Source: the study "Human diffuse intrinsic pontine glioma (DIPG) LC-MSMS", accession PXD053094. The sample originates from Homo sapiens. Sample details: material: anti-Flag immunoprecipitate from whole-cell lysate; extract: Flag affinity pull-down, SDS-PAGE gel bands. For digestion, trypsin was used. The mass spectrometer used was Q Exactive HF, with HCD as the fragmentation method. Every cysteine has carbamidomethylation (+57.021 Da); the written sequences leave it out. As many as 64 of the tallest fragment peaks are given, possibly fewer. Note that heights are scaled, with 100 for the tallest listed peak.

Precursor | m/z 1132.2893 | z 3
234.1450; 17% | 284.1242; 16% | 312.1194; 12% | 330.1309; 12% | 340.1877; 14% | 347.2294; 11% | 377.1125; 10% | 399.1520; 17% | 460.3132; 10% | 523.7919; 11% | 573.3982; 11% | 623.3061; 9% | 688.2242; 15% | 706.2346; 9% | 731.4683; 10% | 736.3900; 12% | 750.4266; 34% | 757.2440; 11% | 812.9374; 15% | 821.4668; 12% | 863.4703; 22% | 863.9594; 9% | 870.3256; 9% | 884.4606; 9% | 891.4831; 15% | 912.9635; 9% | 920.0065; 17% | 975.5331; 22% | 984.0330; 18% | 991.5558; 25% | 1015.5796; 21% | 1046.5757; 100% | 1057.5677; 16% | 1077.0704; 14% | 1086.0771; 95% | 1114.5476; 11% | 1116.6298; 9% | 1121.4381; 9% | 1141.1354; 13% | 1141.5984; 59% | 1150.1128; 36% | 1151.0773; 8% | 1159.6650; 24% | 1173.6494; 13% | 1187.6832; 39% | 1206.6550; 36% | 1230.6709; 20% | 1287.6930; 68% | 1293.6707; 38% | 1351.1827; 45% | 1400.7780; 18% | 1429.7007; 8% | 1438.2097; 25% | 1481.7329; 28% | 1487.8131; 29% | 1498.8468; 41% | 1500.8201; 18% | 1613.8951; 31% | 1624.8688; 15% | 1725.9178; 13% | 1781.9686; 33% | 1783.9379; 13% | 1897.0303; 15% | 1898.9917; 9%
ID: VLGKPEPAAQPVPESLPGEPEILPQAPANAHLK
Est. probability: 90%
Competing matches: -
Modifications: none
Chemical formula: C154H248N40O46
Explained intensity: 40%
Protein's organism: Homo sapiens
Measured neutral mass: 3393.846 Da
Residues the ladder does not order: V1-Q10, P11-V12, P13-S15, P17-E19, P20-I22, P24-Q25, P27-L32
Peak annotations: 1046.5757 -> y10 | 1287.6930 -> b25++ | 1498.8468 -> y14 | 1187.6832 -> b12 | 1293.6707 -> y25-NH3++ | 750.4266 -> y7 | 1781.9686 -> y17 | 1613.8951 -> b16 | 991.5558 -> b10 | 1159.6650 -> y11 | 1500.8201 -> b15 | 284.1242 -> PGE internal | 891.4831 -> y17++ | 1897.0303 -> b19 | 1624.8688 -> b32++ | 340.1877 -> PEI internal | 821.4668 -> y8 | 523.7919 -> y10++ | 623.3061 -> PGEPEI internal